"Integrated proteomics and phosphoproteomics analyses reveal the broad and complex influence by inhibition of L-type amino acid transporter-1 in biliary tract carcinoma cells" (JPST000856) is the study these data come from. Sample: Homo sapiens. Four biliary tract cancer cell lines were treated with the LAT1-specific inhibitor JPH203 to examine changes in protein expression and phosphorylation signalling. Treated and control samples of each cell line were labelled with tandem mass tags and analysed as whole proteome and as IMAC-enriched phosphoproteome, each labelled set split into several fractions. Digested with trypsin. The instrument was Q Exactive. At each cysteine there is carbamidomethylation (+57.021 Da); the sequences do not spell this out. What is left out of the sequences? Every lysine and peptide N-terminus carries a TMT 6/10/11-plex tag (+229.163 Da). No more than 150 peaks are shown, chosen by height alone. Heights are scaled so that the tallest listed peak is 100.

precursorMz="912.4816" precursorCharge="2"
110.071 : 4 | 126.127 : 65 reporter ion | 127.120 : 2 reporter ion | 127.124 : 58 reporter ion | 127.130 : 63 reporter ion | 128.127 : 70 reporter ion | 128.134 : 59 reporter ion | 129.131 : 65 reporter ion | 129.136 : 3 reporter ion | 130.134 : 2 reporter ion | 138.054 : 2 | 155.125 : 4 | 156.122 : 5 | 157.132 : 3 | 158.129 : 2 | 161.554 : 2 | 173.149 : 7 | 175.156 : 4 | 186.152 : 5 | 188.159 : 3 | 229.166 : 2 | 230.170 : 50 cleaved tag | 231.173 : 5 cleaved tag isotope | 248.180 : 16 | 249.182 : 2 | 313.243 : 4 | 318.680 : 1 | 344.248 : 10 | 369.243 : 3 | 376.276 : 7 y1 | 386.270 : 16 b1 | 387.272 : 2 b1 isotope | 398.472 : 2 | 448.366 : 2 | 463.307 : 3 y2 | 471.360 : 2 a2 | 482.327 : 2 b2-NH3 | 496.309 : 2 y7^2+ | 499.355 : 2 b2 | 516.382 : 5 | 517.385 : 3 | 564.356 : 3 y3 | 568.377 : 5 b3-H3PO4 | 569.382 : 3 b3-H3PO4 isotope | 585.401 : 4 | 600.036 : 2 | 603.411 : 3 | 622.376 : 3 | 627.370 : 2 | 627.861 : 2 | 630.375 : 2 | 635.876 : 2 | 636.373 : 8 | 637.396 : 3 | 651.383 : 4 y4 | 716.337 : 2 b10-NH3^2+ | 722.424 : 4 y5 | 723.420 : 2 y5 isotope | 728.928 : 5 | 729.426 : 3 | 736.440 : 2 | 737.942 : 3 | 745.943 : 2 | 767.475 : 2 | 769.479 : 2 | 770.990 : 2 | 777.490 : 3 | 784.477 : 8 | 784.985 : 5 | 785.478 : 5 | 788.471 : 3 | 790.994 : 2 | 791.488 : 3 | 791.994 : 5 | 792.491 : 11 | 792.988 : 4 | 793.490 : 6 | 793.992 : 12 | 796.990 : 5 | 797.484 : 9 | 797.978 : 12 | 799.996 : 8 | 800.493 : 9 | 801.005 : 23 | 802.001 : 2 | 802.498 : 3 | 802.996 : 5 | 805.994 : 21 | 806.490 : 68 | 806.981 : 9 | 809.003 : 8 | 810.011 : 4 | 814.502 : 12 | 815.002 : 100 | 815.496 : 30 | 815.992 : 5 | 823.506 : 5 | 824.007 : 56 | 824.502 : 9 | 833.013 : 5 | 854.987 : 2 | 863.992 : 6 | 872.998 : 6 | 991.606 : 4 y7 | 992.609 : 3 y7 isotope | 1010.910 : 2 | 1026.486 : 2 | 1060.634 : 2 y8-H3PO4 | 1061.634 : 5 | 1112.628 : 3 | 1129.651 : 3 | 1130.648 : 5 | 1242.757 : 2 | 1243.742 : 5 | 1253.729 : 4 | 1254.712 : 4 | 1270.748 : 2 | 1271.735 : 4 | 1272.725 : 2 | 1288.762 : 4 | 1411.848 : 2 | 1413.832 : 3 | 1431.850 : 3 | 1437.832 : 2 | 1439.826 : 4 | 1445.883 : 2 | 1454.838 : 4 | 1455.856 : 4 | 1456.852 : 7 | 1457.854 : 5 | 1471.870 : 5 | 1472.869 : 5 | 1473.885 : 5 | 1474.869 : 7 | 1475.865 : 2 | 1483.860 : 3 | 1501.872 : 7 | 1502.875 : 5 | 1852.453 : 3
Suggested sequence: RLS(ph)S(ph)LRASTSK
Estimated confidence: fairly confident
Not ruled out: none
Formula: C65[13C]8H134N20[15N]2O27P2 | Theoretical neutral mass: 1822.9473 Da | Precursor error: +0.7 ppm | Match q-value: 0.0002 | From protein: Small ribosomal subunit protein eS6 (RPS6, P62753) | Organism: Homo sapiens | Precursor neutral mass: 1822.949 Da